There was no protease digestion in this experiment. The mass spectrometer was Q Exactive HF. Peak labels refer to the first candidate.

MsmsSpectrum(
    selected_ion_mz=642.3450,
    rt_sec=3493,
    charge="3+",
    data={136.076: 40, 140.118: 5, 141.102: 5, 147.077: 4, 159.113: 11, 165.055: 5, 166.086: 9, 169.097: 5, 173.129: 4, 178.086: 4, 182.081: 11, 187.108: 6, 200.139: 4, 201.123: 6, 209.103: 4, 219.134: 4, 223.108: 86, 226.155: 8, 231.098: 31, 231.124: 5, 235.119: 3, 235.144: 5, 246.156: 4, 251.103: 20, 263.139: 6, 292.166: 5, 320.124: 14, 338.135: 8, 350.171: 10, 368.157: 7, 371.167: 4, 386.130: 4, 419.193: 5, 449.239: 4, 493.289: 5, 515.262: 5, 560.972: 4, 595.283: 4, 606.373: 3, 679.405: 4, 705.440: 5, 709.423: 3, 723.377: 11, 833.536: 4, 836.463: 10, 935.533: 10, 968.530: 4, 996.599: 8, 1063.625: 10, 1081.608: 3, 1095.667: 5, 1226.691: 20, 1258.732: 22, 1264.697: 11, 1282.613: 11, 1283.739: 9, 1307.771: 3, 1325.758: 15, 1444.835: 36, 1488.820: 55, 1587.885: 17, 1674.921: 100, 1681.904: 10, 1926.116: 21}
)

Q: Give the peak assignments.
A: 231.098 (y2), 368.157 (y3), 595.283 (y5), 723.377 (y6), 836.463 (y7), 935.533 (y8), 1063.625 (y9), 1226.691 (y10), 1325.758 (y11), 1488.820 (y12), 1587.885 (y13), 1674.921 (y14), 251.103 (b2), 338.135 (b3), 320.124 (b3-H2O), 419.193 (b4-H2O), 223.108 (a2), 159.113 (int. SV-CO), 169.097 (int. SV-H2O), 187.108 (int. SV), 235.119 (int. HP), 235.144 (int. VY-CO), 263.139 (int. VY), 292.166 (int. YK), 350.171 (int. YSV), 449.239 (int. SVYV), 493.289 (int. KQVH), 136.076 (imm. Y)

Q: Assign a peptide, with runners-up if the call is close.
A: SYSVYVYKVLKQVHPD 0.99

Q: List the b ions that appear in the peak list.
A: b2 and b3.

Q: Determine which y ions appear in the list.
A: y2, y3, y5, y6, y7, y8, y9, y10, y11, y12, y13 and y14.

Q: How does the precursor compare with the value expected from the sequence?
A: The deviation from the calculated m/z of 642.3438 is +1.9 ppm.

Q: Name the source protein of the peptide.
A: Histone H2B type 1-D (H2BC5, P58876, Homo sapiens), residues 37 to 52; the same sequence is also encoded elsewhere (other genes: 8).